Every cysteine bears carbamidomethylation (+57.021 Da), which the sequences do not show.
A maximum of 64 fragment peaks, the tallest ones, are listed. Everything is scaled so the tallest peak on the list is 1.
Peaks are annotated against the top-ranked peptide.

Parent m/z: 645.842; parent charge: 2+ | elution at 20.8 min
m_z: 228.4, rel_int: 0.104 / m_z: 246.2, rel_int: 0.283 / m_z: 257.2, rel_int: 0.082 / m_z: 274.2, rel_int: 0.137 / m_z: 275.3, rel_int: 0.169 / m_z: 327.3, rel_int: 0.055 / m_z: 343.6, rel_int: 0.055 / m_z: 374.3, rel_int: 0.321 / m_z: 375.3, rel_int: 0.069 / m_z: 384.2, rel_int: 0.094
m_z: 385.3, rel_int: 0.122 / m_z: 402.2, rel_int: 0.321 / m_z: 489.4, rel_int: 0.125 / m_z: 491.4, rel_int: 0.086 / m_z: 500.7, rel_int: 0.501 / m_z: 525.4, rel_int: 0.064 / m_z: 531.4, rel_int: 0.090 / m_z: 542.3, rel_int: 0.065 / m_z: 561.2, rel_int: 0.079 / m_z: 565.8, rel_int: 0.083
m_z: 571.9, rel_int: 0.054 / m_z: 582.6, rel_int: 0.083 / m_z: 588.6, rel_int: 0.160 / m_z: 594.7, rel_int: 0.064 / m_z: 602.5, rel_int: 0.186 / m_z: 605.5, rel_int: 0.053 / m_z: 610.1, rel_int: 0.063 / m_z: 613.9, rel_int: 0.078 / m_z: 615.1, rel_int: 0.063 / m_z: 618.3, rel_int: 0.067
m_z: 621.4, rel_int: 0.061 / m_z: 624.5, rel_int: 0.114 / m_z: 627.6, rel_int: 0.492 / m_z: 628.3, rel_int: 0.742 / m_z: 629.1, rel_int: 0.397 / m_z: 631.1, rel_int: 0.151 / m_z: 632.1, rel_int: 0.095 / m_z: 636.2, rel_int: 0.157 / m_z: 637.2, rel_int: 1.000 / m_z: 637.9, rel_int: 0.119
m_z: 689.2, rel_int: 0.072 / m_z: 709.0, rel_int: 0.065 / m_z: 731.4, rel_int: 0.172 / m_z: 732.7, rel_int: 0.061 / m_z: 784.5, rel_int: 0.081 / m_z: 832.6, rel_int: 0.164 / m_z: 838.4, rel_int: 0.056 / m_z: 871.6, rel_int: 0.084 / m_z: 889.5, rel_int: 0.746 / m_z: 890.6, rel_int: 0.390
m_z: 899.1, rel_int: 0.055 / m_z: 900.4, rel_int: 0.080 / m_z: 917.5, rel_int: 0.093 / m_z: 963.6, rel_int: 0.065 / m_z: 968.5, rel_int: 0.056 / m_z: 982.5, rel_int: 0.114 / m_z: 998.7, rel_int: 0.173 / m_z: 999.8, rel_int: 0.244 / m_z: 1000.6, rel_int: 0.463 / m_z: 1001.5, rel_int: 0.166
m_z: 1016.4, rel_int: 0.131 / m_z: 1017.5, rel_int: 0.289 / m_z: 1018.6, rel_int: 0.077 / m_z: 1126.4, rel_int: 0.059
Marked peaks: 275.3: y2 | 374.3: y3 | 489.4: y4 | 602.5: y5 | 731.4: y6 | 832.6: y7 | 889.5: y8 | 1017.5: y9 | 565.8: y10^2+ | 274.2: b2 | 402.2: b3 | 689.2: b6 | 917.5: b8 | 1016.4: b9 | 257.2: y2-H2O | 871.6: y8-H2O | 1000.6: y9-NH3 | 384.2: b3-H2O | 385.3: b3-NH3 | 542.3: b5-H2O | 784.5: b7-H2O | 900.4: b8-NH3 | 246.2: a2 | 637.2: parent-H2O^2+ | 375.3: y3 13C | 890.6: y8 13C | 1001.5: y9-NH3 13C | 1018.6: y9 13C
Shortlist:
#1 CLQGTELDVKK | 0.99
Modified residues: only the fixed ones
Chemical formula: C54H95N15O19S
Calculated monoisotopic mass: 1289.6649 Da
Share of listed intensity explained: 55%
Cleavages seen: 9 of 10
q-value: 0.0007
From protein: Importin subunit alpha (Tb06.5F5.40, Q583S0)
Protein's organism: Trypanosoma brucei
Precursor neutral mass: 1289.669 Da
Residues whose order the peaks leave open: none

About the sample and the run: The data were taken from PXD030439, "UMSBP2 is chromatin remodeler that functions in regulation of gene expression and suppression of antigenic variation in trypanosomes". Species of origin: Trypanosoma brucei. Conditions of this sample: material: cell lysate; treatment: affinity pull-down with TbUMSBP2 bait; extract: high-salt eluate, SDS-PAGE gel band, tryptic digest. Enzyme used for proteolysis: trypsin. The fragmentation method was CID, and the measurements were made on LTQ Orbitrap. Low-resolution MS/MS; allow 0.5 m/z on fragment masses.